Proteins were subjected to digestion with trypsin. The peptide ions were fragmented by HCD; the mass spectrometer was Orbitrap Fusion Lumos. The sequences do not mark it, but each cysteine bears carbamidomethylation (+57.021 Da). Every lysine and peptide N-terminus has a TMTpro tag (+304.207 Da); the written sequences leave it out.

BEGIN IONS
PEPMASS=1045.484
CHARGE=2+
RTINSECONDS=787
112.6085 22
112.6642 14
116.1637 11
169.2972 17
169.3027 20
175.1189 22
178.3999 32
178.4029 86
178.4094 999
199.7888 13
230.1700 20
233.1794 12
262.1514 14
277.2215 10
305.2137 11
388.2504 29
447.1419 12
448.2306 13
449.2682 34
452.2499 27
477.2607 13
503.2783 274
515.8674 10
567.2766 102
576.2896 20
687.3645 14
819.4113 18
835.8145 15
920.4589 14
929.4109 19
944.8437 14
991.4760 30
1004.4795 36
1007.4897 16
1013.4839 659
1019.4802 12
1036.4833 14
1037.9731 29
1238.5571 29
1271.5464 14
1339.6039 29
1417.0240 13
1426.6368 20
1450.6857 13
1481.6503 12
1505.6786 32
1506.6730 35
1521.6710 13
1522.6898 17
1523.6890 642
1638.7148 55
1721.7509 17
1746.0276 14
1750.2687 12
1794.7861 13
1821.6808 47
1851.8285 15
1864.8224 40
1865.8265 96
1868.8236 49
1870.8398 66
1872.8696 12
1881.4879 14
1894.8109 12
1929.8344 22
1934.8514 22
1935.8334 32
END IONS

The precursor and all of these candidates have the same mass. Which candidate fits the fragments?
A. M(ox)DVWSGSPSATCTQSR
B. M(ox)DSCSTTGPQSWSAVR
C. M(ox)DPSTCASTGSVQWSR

The answer is M(ox)DPSTCASTGSVQWSR, option C. b and y ions that find a matching peak: 7 for A, 5 for B and 15 for C.

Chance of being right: 99%
Labelled peaks:
  175.1189 y1
  262.1514 y2
  448.2306 y3
  576.2896 y4
  819.4113 y7
  920.4589 y8
  1007.4897 y9
  1238.5571 y11
  1339.6039 y12
  1426.6368 y13
  1523.6890 y14
  1638.7148 y15
  452.2499 b1
  567.2766 b2
  1271.5464 b9
  1505.6786 y14-18
  1506.6730 y14-17
  503.2783 b2-64
  687.3645 b4-64
  1019.4802 b7-64
  1450.6857 b12-64
  1013.4839 precursor-64^2+
  1036.4833 precursor-18^2+
  305.2137 whole tag